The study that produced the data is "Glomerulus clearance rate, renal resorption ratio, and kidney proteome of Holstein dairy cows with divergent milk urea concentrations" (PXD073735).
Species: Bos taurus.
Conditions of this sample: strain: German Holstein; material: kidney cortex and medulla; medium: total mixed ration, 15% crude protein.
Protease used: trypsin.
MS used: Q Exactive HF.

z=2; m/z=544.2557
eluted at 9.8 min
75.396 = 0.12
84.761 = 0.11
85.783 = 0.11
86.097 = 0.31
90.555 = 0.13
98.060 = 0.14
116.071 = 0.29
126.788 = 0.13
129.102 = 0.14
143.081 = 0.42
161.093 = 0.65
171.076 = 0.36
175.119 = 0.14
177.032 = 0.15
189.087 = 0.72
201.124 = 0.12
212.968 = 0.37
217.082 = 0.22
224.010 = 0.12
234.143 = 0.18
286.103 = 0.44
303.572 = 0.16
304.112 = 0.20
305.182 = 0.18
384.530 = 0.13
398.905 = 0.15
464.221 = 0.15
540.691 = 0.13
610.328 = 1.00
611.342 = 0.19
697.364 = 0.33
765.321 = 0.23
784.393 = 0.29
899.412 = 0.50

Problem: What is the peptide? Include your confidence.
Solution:
  STDSSPAHASK: confident, 99%

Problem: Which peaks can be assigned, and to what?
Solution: y1-H2O at 129.102, a2 at 161.093, b2-H2O at 171.076, b2 at 189.087, internal TD at 217.082, y2 at 234.143, b3-H2O at 286.103, b3 at 304.112, y3 at 305.182, internal PAHAS at 464.221, y6 at 610.328, y7 at 697.364, b8-H2O at 765.321, y8 at 784.393, y9 at 899.412

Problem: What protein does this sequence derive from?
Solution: Acyl-CoA dehydrogenase family member 10 (LOC511425, A0AAA9TJ26), residues 701 to 711; the same sequence is also encoded elsewhere (other genes: 1).

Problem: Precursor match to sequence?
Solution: The theoretical value, m/z 544.2544, yields a relative error of +2.5 ppm.

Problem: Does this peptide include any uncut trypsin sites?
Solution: No missed cleavages.